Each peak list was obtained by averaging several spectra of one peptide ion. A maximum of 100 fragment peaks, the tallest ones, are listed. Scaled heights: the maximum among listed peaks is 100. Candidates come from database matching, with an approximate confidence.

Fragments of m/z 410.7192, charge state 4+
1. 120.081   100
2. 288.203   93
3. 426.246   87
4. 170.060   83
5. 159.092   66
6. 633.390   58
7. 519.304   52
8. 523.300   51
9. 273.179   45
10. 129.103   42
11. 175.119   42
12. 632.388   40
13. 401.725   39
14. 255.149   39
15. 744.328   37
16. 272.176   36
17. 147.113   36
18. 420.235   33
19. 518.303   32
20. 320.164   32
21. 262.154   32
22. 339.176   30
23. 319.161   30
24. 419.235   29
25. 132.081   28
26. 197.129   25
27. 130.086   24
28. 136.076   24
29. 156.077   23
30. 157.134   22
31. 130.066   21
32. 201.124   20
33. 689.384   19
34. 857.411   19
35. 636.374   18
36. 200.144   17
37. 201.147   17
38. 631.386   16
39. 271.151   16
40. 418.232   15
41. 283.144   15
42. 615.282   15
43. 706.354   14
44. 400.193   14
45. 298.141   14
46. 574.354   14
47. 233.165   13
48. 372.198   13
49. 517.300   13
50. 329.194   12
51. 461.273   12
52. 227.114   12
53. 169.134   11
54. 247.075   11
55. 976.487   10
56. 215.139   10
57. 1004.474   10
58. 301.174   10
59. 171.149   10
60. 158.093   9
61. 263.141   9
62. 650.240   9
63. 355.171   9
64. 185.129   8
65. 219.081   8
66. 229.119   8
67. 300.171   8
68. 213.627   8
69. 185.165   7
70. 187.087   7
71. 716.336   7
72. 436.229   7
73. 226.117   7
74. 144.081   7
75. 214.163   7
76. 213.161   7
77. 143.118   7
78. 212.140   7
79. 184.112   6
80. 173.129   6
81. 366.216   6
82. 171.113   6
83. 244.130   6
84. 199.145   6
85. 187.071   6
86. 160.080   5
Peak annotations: 175.119 [y(1) +R] | 272.176 [y(2) +P] | 329.194 [y(3) +G] | 426.246 [y(4) +P] | 213.627 [y(4)++] | 523.300 [y(5) +P] | 262.154 [y(5)++] | 271.151 [b(2) +RN] | 400.193 [b(3) +E] | 615.282 [b(5) +TN] | 744.328 [b(6) +E] | 857.411 [b(7) +L] | 1004.474 [b(8) +F] | 158.093 [y(1)-NH3] | 255.149 [y(2)-NH3] | 372.198 [a(3)] | 716.336 [a(6)] | 976.487 [a(8)] | 120.081 [imm. F]
Peptide: RNETNELFIPPGPR [near certain]
Modifications: none | Formula: C72H114N22O22 | Calculated mass: 1638.8478 Da | Share of listed intensity explained: 29% | Source protein: Energy-dependent translational throttle protein EttA (ettA, P0A9W3) | Residues the ladder does not order: R1-N2, T4-N5

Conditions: This sample is of Escherichia coli origin. Fragmented by HCD.